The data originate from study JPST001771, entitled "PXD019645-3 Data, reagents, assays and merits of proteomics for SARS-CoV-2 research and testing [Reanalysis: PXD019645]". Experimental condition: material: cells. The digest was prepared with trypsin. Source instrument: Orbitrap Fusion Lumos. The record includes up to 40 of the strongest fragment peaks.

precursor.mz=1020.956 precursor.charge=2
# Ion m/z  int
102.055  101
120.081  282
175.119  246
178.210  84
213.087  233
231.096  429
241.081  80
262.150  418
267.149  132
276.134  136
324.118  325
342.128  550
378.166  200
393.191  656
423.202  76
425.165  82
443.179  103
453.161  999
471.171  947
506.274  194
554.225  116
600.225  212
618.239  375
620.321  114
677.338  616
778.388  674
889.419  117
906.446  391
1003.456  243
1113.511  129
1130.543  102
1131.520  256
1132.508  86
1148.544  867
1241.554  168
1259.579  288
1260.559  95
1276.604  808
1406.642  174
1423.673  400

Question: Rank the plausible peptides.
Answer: (-17.03)-QETEFFQQNQTGNIMSR
Estimated confidence: 99%

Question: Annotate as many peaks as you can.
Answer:
mz,ion
102.055,Imm-E
120.081,Imm-F
175.119,y1
213.087,a2
231.096,int ET
241.081,b2
262.150,y2
276.134,int FQ
324.118,b3-H2O
342.128,b3
378.166,int TEF
393.191,y3
423.202,int FFQ
443.179,a4
453.161,b4-H2O
471.171,b4
506.274,y4
600.225,b5-H2O
618.239,b5
620.321,y5
677.338,y6
778.388,y7
889.419,y8-NH3
906.446,y8
1003.456,y9-NH3
1130.543,y10-H2O
1131.520,y10-NH3
1148.544,y10
1259.579,y11-NH3
1276.604,y11
1406.642,y12-NH3
1423.673,y12

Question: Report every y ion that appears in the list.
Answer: y1, y2, y3, y4, y5, y6, y7, y8, y10, y11 and y12.